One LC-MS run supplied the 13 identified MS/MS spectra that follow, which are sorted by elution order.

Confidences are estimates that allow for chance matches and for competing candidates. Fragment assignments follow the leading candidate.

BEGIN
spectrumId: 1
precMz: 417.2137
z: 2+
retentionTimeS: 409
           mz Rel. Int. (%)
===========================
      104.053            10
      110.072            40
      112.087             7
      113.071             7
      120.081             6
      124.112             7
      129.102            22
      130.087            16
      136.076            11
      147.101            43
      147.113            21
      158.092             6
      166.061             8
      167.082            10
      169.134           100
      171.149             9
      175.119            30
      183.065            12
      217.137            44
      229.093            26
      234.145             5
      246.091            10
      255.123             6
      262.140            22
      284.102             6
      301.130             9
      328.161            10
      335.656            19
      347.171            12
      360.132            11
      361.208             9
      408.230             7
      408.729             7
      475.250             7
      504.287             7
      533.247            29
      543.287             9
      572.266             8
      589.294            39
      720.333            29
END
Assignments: imm. M (104.053), y(1)-H2O (129.102), y(1)-NH3 (130.087), y(1) (147.113), a(2) (217.137), y(2) (262.140), int(NNV) (328.161), int(MNN) (360.132), y(3) (361.208), y(4) (475.250), y(5)-NH3 (572.266), y(5) (589.294), y(6) (720.333)
Match: LMNNVDK
Est. probability: 0.99
Runners-up: none in contention
Monoisotopic mass: 832.4113 Da
Intensity explained: 36%
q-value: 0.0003
Order taken from the database: none

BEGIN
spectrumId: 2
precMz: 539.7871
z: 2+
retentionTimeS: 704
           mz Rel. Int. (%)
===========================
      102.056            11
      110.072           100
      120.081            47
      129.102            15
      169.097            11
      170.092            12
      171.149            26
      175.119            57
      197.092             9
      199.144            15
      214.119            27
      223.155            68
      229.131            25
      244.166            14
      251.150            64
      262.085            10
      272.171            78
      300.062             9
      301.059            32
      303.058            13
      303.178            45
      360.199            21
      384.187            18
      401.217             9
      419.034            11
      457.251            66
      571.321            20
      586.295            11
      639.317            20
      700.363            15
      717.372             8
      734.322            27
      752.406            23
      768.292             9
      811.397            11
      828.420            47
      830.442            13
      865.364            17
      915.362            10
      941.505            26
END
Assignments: imm. E (102.056), imm. H (110.072), y(1) (175.119), a(2) (223.155), b(2) (251.150), y(3)-NH3 (384.187), y(3) (401.217), y(5) (571.321), y(6) (700.363), y(7)-NH3 (811.397), y(7) (828.420), y(8) (941.505)
Match: HLQEGLPER
Est. probability: 0.99
Runners-up: none in contention
Monoisotopic mass: 1077.5567 Da
Intensity explained: 42%
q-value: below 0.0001
Order taken from the database: G5-L6, P7-E8

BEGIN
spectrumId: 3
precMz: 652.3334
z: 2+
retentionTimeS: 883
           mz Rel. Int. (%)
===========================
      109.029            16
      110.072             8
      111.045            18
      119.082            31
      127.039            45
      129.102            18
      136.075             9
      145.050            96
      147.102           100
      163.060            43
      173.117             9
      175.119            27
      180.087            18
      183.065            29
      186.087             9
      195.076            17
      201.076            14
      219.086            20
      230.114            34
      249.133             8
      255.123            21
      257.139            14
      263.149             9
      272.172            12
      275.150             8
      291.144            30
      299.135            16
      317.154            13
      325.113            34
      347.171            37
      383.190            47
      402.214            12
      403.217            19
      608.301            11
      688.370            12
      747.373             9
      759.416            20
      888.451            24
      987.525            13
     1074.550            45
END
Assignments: y(1) (175.119), b(2) (230.114), b(3)-H2O (299.135), y(6) (688.370), y(7) (759.416), y(8) (888.451), y(9) (987.525), y(10) (1074.550)
Match: TQSVEAANQLSR
Est. probability: 0.99
Runners-up: none in contention
Monoisotopic mass: 1302.6528 Da
Intensity explained: 20%
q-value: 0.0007
Protein: Intraflagellar transport protein 144 (IFT144, A9XPA7)
Order taken from the database: T1-Q2, A7-S11

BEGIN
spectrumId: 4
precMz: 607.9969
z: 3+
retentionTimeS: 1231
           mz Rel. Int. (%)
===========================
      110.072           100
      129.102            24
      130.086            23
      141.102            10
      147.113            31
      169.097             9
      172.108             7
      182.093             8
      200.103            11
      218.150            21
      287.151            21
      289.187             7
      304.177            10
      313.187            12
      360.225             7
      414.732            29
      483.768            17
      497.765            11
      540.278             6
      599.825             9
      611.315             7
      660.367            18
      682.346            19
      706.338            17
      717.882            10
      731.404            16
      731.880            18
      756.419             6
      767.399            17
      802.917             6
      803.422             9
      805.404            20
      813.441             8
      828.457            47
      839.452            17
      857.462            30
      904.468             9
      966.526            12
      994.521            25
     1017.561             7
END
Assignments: imm. H (110.072), y(1)-H2O (129.102), y(1)-NH3 (130.086), int(PA-CO) (141.102), y(1) (147.113), int(PA) (169.097), y(2) (218.150), b(2)-NH3 (287.151), y(3) (289.187), b(2) (304.177), int(VAAA) (313.187), y(4) (360.225), y(10) 2+ (414.732), b(10) 2+ (497.765), y(8) (660.367), b(15) 2+ (682.346), y(9) (731.404), b(16) 2+ (731.880), b(8) (756.419), b(17) 2+ (767.399), b(18) 2+ (802.917), b(18) 2+ iso1 (803.422), y(10) (828.457), b(9)-H2O (839.452), b(9) (857.462), a(10) (966.526), b(10) (994.521)
Match: FRPIGGGATHPAGSGVAAAK
Est. probability: 0.99
Runners-up: none in contention
Monoisotopic mass: 1820.9646 Da
Intensity explained: 80%
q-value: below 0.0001
Protein: Uncharacterized protein (CHLRE_11g477100v5, A0A2K3D8F0)
Order taken from the database: F1-R2, P3-A8, G13-G15

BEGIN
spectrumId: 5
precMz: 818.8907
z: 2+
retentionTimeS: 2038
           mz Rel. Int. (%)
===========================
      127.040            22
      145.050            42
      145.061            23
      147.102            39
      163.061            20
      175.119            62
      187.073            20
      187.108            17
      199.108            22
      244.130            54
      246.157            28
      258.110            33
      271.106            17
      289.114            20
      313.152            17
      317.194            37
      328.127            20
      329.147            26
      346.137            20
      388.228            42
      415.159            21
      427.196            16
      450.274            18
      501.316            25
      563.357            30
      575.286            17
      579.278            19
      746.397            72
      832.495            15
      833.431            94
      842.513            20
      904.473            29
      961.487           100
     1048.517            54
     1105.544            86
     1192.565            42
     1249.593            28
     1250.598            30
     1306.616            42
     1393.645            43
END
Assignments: b(2) (145.061), y(1) (175.119), int(VS) (187.108), b(3) (244.130), y(2) (246.157), int(SGGS) (289.114), b(4)-H2O (313.152), y(3) (317.194), y(4) (388.228), b(6)-H2O (427.196), y(5) (501.316), y(8) (746.397), y(9) (833.431), y(10) (904.473), y(11) (961.487), y(12) (1048.517), y(13) (1105.544), y(14) (1192.565), y(15) (1249.593), y(15) iso1 (1250.598), y(16) (1306.616), y(17) (1393.645)
Match: SGVSGGSGSGASGGMLAAAR
Est. probability: 0.99
Runners-up: none in contention
Monoisotopic mass: 1635.7635 Da
Intensity explained: 69%
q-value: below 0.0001
Protein: Ion transport domain-containing protein (CHLRE_02g112200v5, A0A2K3E314)
Order taken from the database: S1-G2, G13-M15

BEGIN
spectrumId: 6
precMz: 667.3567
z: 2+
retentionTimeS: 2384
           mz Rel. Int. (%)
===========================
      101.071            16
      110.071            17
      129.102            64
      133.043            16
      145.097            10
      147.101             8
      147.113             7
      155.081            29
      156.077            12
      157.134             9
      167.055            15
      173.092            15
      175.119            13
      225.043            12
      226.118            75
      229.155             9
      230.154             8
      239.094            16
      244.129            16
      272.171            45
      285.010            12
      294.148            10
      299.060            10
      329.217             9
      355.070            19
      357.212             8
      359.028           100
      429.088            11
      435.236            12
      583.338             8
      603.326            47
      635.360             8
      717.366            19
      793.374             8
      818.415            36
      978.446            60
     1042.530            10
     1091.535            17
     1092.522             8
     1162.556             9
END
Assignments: y(1)-H2O (129.102), y(1) (147.113), y(2) (294.148), a(3) (329.217), b(3) (357.212), precursor-CH4SO 2+ (635.360), y(7) (793.374)
Match: KVEALGEALEM[Oxidation]K
Est. probability: 0.90
Runners-up: none in contention
Monoisotopic mass: 1332.6959 Da
Intensity explained: 14%
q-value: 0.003
Order taken from the database: K1-E3, A4-L5, G6-E10
Likely co-fragmented peptide: ATALC[Carbamidomethyl]TNPAYPR (2+, m/z 667.83): b(2) (173.092), y(1) (175.119), b(3) (244.129), y(2) (272.171), y(3) (435.236), y(5) (603.326), y(6) (717.366), y(7) (818.415), y(8) (978.446), y(9) (1091.535)

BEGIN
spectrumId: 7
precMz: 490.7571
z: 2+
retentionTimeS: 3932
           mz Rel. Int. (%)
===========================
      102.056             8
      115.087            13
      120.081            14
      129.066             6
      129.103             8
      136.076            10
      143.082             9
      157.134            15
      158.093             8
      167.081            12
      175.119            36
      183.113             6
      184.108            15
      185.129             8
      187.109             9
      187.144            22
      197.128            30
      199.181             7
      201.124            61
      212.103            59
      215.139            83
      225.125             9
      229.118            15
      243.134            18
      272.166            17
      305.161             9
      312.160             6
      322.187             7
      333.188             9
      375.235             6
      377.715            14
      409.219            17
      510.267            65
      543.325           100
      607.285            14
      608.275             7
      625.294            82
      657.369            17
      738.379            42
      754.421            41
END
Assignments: a(1) (102.056), imm. F (120.081), y(1)-NH3 (158.093), y(1) (175.119), int(ID-CO) (201.124), a(2) (215.139), b(2)-H2O (225.125), int(ID) (229.118), b(2) (243.134), y(2)-NH3 (305.161), y(2) (322.187), y(3) (409.219), y(4) (510.267), y(5)-H2O (607.285), y(5) (625.294), y(6) (738.379)
Match: ELIDTSFR
Est. probability: 0.99
Runners-up: none in contention
Monoisotopic mass: 979.4975 Da
Intensity explained: 52%
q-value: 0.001
Order taken from the database: E1-L2

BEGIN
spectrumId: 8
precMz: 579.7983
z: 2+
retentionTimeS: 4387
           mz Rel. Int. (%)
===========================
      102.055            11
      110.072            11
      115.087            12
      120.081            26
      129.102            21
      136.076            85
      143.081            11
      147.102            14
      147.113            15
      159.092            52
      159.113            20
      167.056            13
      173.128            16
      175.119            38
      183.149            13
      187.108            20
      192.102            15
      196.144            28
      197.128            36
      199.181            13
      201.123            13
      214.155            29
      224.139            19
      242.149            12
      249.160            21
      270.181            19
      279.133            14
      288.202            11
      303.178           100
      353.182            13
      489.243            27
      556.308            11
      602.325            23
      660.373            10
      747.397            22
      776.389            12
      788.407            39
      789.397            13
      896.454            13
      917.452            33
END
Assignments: imm. E (102.055), imm. W (159.092), y(1) (175.119), a(2) (214.155), b(2)-H2O (224.139), b(2) (242.149), y(2) (303.178), b(3)-H2O (353.182), y(4) (489.243), y(5) (602.325), y(6) (788.407), y(7) (917.452)
Match: QLEWLADQR
Est. probability: 0.99
Runners-up: none in contention
Monoisotopic mass: 1157.5829 Da
Intensity explained: 43%
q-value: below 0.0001
Protein: Uncharacterized protein (CHLRE_17g723950v5, A0A2K3CQJ3)
Order taken from the database: Q1-L2, A6-D7

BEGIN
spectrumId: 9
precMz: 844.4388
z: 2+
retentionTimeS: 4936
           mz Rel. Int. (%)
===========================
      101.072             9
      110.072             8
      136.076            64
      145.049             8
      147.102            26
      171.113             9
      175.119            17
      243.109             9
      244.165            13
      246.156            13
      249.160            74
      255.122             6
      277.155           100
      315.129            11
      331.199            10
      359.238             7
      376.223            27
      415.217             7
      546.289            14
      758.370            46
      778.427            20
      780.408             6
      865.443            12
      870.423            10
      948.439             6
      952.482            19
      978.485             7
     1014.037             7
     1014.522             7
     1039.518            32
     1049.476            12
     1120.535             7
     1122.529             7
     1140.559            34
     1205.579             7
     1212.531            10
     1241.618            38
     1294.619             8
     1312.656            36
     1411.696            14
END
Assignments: imm. Q (101.072), imm. Y (136.076), int(VA) (171.113), y(1) (175.119), y(2) (246.156), a(2) (249.160), b(2) (277.155), y(3) (359.238), b(3) (376.223), y(7) (778.427), y(8) (865.443), y(9) (952.482), y(10) (1039.518), y(11) (1140.559), y(12) (1241.618), y(13)-H2O (1294.619), y(13) (1312.656), y(14) (1411.696)
Match: YLVATTSSSGQAYIAR
Est. probability: 0.99
Runners-up: none in contention
Monoisotopic mass: 1686.8577 Da
Intensity explained: 69%
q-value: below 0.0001
Order taken from the database: Y1-L2, G10-Y13

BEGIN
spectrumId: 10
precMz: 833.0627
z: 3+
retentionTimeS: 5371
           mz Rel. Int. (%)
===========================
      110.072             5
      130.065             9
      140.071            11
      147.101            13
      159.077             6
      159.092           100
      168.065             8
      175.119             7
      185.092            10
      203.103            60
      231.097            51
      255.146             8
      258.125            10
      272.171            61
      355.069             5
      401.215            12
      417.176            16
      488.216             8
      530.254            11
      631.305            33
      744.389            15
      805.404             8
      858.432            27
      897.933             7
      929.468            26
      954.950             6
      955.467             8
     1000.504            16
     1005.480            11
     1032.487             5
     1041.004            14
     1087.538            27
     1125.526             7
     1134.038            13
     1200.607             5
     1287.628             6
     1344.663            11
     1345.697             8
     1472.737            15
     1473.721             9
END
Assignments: imm. H (110.072), int(SA) (159.077), imm. W (159.092), y(1) (175.119), a(2) (203.103), b(2) (231.097), y(2)-NH3 (255.146), int(WA) (258.125), y(2) (272.171), y(3) (401.215), b(3) (417.176), b(4) (488.216), y(4) (530.254), y(5) (631.305), y(6) (744.389), y(16) 2+ (805.404), y(7) (858.432), y(19) 2+ (897.933), y(8) (929.468), y(20) 2+ (954.950), y(9) (1000.504), y(21) 2+ (1005.480), y(22)-NH3 2+ (1032.487), y(22) 2+ (1041.004), y(10) (1087.538), y(23)-NH3 2+ (1125.526), y(23) 2+ (1134.038), y(11) (1200.607), y(13) (1344.663), y(15) (1472.737)
Match: TEWATNAGGHGAGSLSAANLTEEPR
Est. probability: 0.99
Runners-up: none in contention
Monoisotopic mass: 2496.1629 Da
Intensity explained: 87%
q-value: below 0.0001
Protein: Uncharacterized protein (CHLRE_02g091900v5, A0A2K3E1D8)
Order taken from the database: T1-E2, A7-G9, G11-A12, G13-S14

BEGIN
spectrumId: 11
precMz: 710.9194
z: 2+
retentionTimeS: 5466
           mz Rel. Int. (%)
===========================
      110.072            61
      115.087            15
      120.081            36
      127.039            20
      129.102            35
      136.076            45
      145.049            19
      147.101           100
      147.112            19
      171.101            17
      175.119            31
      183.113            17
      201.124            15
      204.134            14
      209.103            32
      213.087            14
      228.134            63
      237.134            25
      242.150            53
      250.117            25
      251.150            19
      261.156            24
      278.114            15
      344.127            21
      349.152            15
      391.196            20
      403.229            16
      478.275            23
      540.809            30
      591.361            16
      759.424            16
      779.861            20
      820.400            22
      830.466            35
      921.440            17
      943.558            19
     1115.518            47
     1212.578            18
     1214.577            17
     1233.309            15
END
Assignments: imm. H (110.072), y(1)-H2O (129.102), y(1) (147.112), y(2) (204.134), b(2) (242.150), y(3) (261.156), y(5) (403.229), b(4) (478.275), y(12) 2+ (540.809), b(5) (591.361), y(10) (830.466), y(11) (943.558)
Match: LQVHLATLAAAAGGK
Est. probability: 0.99
Runners-up: none in contention
Monoisotopic mass: 1419.8198 Da
Intensity explained: 32%
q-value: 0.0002
Protein: Cilia- and flagella-associated protein 46 (CFAP46, A8ICS9)
Order taken from the database: L1-Q2, A6-A10
Likely co-fragmented peptide: INYANPDMVGHTGDMAATVR (3+, m/z 711.67): y(1) (175.119), b(2) (228.134), b(3) (391.196), y(8) (820.400), y(9) (921.440), y(11) (1115.518)

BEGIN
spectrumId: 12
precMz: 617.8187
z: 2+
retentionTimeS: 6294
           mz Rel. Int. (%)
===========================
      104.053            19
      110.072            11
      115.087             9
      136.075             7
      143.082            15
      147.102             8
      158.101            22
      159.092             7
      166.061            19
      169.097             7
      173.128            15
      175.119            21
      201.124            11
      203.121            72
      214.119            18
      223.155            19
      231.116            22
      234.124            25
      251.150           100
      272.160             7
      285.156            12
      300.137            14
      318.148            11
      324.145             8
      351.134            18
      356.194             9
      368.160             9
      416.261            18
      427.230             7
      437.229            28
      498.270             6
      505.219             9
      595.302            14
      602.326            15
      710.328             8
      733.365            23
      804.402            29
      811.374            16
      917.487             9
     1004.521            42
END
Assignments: imm. M (104.053), y(1) (175.119), a(2) (203.121), b(2) (231.116), int(SLA) (272.160), b(3)-H2O (300.137), b(3) (318.148), y(3) (416.261), y(5) (602.326), y(6) (733.365), y(7) (804.402), y(8) (917.487), y(9) (1004.521)
Match: MVSLAMADQLR
Est. probability: 0.99
Runners-up: none in contention
Monoisotopic mass: 1233.6210 Da
Intensity explained: 41%
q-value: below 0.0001
Protein: Dynein axonemal heavy chain 7 (CHLRE_05g244250v5, A0A2K3DSC5)
Order taken from the database: M1-V2, A7-D8, Q9-L10
Likely co-fragmented peptide: AAAAAAAAADTSVTDAAFMR (3+, m/z 618.30): b(2) (143.082), b(3) (214.119), b(4) (285.156), b(5) (356.194), b(6) (427.230), b(7) (498.270), y(5) (595.302), y(6) (710.328), y(7) (811.374)

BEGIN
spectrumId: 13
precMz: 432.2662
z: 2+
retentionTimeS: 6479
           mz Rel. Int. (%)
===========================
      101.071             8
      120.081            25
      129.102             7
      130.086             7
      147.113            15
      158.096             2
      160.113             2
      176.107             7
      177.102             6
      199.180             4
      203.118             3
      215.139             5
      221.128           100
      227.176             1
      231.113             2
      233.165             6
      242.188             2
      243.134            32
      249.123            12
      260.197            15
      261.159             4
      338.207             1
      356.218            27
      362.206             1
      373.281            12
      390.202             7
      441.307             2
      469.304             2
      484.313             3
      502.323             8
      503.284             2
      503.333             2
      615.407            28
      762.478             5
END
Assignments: imm. F (120.081), y(1)-H2O (129.102), y(1)-NH3 (130.086), y(1) (147.113), int(LI-CO) (199.180), int(LE-CO) (215.139), a(2) (221.128), int(LI) (227.176), b(2)-H2O (231.113), int(FL-CO) (233.165), y(2)-H2O (242.188), int(LE) (243.134), b(2) (249.123), y(2) (260.197), int(FL) (261.159), int(LEL-H2O) (338.207), int(LEL) (356.218), b(3) (362.206), y(3) (373.281), int(FLE) (390.202), int(LELI) (469.304), y(4)-H2O (484.313), y(4) (502.323), int(FLEL) (503.284), y(5) (615.407), y(6) (762.478)
Match: TFLELIK
Est. probability: 0.98
Runners-up: none in contention
Monoisotopic mass: 862.5164 Da
Intensity explained: 91%
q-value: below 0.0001
Order taken from the database: none

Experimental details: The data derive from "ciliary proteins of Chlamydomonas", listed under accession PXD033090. Organism(s): Chlamydomonas reinhardtii. The sample: strain: 21gr (CC-1690, mt+); genotype: wild type; material: cilia. Digestion: trypsin. Fragmentation was carried out by HCD, with Q Exactive HF as the instrument.